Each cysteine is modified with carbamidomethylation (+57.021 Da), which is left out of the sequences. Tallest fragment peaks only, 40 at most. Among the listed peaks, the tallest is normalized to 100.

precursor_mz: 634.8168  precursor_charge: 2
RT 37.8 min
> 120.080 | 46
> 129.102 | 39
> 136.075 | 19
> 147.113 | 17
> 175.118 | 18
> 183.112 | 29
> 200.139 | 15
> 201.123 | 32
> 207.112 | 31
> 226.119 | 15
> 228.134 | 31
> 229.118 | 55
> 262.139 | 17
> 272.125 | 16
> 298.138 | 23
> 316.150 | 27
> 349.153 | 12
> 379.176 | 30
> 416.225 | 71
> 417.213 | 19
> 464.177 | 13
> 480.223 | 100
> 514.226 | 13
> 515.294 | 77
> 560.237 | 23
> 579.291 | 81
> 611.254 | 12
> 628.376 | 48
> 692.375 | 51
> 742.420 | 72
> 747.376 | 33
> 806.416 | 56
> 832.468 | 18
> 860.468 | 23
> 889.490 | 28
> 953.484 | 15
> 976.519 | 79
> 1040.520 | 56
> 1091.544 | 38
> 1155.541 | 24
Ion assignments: 120.080 [immonium F], 175.118 [y1], 200.139 [internal NL-28], 201.123 [a2], 228.134 [internal NL], 229.118 [b2], 298.138 [b3-18], 316.150 [b3], 349.153 [internal SFN], 379.176 [y3], 416.225 [y4-64], 464.177 [internal N[Deamidated]SFN], 480.223 [y4], 515.294 [y5-64], 560.237 [b5-17], 579.291 [y5], 628.376 [y6-64], 692.375 [y6], 742.420 [y7-64], 806.416 [y7], 889.490 [y8-64], 953.484 [y8], 976.519 [y9-64], 1040.520 [y9], 1091.544 [y10-64], 1155.541 [y10]
Top candidate: IN[Deamidated]SFNLVTGM[Oxidation]R, very high, 99%
Matched intensity: 79%; Bond coverage: 9 of 10; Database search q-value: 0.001; Protein: Outer membrane transport energization protein ExbD (Fjoh_0492, A5FMP3); Neutral mass: 1267.619 Da; Stretches of unproven order: G9-M10

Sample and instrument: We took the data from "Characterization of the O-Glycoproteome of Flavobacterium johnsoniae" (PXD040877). The sample is from Flavobacterium johnsoniae UW101. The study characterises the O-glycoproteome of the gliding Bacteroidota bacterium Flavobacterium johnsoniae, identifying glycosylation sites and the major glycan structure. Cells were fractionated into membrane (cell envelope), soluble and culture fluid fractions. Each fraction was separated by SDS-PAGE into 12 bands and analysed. Conditions of this sample: strain: UW101; extract: SDS-PAGE gel bands, trypsin digest. Peptides were produced with trypsin as the protease. Instrument: Orbitrap Fusion Lumos.